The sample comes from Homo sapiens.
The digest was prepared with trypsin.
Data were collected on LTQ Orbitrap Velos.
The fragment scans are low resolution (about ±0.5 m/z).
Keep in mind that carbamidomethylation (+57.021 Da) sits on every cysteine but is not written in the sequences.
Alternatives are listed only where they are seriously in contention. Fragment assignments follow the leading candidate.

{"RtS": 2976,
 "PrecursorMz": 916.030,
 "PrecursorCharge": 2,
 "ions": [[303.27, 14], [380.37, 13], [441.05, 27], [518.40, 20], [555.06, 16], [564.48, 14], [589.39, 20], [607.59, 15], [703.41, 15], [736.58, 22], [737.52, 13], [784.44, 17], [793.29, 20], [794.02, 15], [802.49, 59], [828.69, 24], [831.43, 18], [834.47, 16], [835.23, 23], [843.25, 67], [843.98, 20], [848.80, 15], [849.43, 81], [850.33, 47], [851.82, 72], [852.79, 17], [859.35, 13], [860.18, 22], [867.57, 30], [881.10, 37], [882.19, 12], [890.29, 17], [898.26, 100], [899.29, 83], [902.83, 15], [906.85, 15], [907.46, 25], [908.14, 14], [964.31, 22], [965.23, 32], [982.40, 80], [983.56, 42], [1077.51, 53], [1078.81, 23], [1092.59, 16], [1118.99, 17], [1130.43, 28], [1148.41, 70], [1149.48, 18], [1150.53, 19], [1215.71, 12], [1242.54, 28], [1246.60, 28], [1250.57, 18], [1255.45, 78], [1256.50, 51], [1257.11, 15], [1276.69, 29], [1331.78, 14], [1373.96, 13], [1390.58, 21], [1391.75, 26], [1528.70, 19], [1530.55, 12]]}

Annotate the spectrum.
m/z 849.43: y8
m/z 982.40: b9
m/z 1148.41: y11
m/z 802.49: y15(2+)
m/z 1077.51: y10
m/z 850.33: y8 M+1
m/z 983.56: b9 M+1
m/z 1276.69: y12
m/z 1242.54: b11
m/z 441.05: b4
m/z 964.31: y9 or b9-18
m/z 1390.58: y13
m/z 793.29: b15(2+) or y15-18(2+)
m/z 589.39: y6
m/z 1528.70: b14
m/z 1149.48: y11 M+1
m/z 831.43: y8-18
m/z 555.06: b5
m/z 906.85: parent-18(2+)
m/z 859.35: y16(2+)

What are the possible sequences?
INNVNKALDFIASKGVK (0.99)

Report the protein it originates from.
Alpha-actinin-4 (ACTN4, O43707), residues 109 to 125.